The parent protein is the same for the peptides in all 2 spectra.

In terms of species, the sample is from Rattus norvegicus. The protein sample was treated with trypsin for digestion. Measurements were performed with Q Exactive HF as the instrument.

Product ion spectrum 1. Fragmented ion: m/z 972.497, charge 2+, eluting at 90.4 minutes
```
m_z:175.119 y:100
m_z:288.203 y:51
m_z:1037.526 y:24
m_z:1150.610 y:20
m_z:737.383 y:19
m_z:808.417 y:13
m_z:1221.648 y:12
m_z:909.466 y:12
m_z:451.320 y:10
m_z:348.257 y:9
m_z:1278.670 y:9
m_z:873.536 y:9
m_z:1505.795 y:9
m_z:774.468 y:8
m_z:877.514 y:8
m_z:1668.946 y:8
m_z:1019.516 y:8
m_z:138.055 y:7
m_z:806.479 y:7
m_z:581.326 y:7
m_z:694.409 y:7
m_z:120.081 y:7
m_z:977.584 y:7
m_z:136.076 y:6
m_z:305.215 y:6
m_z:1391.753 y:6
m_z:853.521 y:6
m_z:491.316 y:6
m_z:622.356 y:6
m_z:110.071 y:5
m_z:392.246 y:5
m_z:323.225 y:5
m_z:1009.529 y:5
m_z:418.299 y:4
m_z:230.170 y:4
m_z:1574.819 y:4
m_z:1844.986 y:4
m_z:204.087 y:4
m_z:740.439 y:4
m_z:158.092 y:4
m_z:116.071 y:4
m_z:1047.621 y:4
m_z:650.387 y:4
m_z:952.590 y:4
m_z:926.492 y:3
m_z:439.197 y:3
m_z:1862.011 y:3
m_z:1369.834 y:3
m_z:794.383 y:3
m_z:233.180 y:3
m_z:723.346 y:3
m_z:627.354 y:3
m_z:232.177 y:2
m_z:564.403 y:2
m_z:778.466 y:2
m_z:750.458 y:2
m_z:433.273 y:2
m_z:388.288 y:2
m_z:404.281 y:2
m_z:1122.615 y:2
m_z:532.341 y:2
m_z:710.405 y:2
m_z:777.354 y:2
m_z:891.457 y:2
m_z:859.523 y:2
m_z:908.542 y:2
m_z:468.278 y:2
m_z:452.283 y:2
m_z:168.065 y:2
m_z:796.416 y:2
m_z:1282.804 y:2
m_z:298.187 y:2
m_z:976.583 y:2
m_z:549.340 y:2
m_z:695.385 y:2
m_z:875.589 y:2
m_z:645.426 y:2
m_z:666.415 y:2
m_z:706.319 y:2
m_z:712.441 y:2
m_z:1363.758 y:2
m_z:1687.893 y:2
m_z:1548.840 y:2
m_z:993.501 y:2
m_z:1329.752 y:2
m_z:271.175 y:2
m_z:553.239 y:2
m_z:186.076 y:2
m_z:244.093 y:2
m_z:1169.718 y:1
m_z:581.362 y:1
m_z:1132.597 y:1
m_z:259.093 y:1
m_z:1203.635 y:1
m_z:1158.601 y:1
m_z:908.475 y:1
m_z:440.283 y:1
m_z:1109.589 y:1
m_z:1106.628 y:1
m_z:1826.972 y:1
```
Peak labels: 175.119 (y1 +R) | 288.203 (y2 +L) | 439.197 (y3 +C[Trioxidation]) | 553.239 (y4 +N) | 723.346 (y6 +GL) | 794.383 (y7 +A) | 392.246 (b1 +[TMTpro]-S) | 491.316 (b2 +V) | 622.356 (b3 +M) | 737.383 (b4 +D) | 808.417 (b5 +A) | 909.466 (b6 +T) | 1037.526 (b7 +Q) | 1150.610 (b8 +I) | 1221.648 (b9 +A) | 1278.670 (b10 +G) | 1391.753 (b11 +L) | 1505.795 (b12 +N) | 158.092 (y1-NH3) | 271.175 (y2-NH3) | 706.319 (y6-NH3) | 777.354 (y7-NH3) | 891.457 (b6-H2O) | 1019.516 (b7-H2O) | 1132.597 (b8-H2O) | 1203.635 (b9-H2O) | 1009.529 (a7) | 1122.615 (a8) | 1363.758 (a11) | 305.215 (tag ion)
Rank 1: [TMTpro]-SVMDATQIAGLNC[Trioxidation]LR
Match confidence: 90%

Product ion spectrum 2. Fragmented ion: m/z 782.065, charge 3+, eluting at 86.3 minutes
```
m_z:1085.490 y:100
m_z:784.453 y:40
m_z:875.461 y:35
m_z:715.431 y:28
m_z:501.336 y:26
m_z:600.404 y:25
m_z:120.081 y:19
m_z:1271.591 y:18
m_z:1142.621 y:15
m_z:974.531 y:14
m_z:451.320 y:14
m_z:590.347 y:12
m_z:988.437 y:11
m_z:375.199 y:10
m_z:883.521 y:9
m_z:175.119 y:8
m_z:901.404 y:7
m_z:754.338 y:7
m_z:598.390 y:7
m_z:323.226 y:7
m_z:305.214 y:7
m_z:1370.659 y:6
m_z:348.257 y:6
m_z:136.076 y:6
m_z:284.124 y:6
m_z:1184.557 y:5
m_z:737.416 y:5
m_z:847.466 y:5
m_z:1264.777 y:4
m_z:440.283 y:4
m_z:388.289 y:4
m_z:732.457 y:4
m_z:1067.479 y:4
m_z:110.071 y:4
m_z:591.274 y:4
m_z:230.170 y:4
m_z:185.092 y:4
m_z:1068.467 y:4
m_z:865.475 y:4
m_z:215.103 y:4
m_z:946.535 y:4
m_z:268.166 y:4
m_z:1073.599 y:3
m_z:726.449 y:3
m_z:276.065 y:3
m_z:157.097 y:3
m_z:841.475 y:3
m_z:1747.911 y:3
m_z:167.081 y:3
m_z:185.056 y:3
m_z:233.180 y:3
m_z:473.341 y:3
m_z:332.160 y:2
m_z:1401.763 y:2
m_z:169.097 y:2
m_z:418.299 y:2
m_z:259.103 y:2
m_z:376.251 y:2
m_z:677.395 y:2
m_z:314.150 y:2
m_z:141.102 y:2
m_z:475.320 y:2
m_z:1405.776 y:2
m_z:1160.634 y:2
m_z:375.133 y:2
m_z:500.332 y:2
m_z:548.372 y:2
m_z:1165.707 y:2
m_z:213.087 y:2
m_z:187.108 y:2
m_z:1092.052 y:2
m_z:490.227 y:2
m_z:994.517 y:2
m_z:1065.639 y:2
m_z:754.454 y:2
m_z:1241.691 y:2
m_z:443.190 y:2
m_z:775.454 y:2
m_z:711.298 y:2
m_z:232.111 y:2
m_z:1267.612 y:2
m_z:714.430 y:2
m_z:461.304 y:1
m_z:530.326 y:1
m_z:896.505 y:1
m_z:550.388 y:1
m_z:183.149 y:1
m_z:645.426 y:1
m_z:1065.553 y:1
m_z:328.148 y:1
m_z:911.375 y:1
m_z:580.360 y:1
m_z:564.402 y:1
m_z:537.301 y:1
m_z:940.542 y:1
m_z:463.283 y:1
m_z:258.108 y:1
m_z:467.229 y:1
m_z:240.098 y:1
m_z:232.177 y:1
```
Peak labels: 175.119 (y1 +R) | 375.199 (y3 +AE) | 490.227 (y4 +D) | 591.274 (y5 +T) | 754.338 (y6 +Y) | 901.404 (y7 +F) | 988.437 (y8 +S) | 1085.490 (y9 +P) | 1184.557 (y10 +V) | 1271.591 (y11 +S) | 1370.659 (y12 +V) | 501.336 (b2 +[TMTpro]-PV) | 600.404 (b3 +V) | 715.431 (b4 +D) | 875.461 (b5 +C[Carbamidomethyl]) | 974.531 (b6 +V) | 1073.599 (b7 +V) | 1160.634 (b8 +S) | 1067.479 (y9-H2O) | 1068.467 (y9-NH3) | 1142.621 (b8-H2O) | 1241.691 (b9-H2O) | 473.341 (a2) | 847.466 (a5) | 946.535 (a6) | 157.097 (internal-PS-CO) | 167.081 (internal-PS-H2O) | 169.097 (internal-VS-H2O) | 185.092 (internal-PS) | 187.108 (internal-VS) | 215.103 (internal-VD) | 276.065 (internal-DC[Carbamidomethyl]) | 314.150 (internal-PSF-H2O) | 332.160 (internal-PSF) | 375.133 (internal-VDC[Carbamidomethyl]) | 711.298 (internal-PSFYTD) | 120.081 (imm F) | 136.076 (imm Y) | 305.214 (tag ion)
Rank 1: [TMTpro]-PVVDC[Carbamidomethyl]VVSVPSFYTDAER
Match confidence: 99%

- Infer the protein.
  Heat shock 70 kDa protein 4 (Hspa4, O88600).

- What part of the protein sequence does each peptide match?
  PVVDCVVSVPSFYTDAER (136-153), SVMDATQIAGLNCLR (155-169).

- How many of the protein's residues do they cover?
  33 out of 840 residues (4%).